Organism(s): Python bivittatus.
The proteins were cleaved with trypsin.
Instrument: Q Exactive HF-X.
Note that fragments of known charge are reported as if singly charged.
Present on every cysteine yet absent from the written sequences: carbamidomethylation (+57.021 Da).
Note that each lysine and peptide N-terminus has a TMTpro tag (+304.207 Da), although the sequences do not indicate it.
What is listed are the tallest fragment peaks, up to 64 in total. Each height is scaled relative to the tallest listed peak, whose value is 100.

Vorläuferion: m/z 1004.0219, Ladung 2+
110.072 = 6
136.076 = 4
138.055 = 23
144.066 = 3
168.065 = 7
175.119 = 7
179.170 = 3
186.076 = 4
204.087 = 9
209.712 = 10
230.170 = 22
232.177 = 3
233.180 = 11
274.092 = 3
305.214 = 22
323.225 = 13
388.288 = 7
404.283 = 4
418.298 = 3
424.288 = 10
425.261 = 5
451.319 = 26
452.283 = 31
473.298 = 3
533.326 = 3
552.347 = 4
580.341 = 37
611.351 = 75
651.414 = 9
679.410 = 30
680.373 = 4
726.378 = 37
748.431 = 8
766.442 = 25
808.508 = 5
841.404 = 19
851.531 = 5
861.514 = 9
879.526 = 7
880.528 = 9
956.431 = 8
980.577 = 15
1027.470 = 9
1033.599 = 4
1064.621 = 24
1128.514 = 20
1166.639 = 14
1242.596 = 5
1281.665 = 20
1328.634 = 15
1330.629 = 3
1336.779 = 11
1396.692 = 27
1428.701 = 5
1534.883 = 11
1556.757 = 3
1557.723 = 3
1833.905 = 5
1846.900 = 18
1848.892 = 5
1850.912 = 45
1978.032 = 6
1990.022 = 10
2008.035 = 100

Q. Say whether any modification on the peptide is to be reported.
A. Yes, deamidation on N10.

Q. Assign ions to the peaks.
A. [(451.319, "y1 +K"), (611.351, "y2 +C"), (726.378, "y3 +N(+0.98)"), (841.404, "y4 +D"), (956.431, "y5 +D"), (1027.470, "y6 +A"), (1128.514, "y7 +T"), (1328.634, "y9 +SI"), (452.283, "b1 +F"), (580.341, "b2 +Q"), (679.410, "b3 +V"), (766.442, "b4 +S"), (879.526, "b5 +I"), (980.577, "b6 +T"), (1166.639, "b8 +AD"), (1281.665, "b9 +D"), (1396.692, "b10 +N(+0.98)"), (748.431, "b4-H2O"), (861.514, "b5-H2O"), (1033.599, "b7-H2O"), (424.288, "a1"), (552.347, "a2"), (651.414, "a3"), (851.531, "a5"), (305.214, "intact tag")]

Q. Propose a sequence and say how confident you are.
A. FQVSITADDN(+0.98)CK [99%]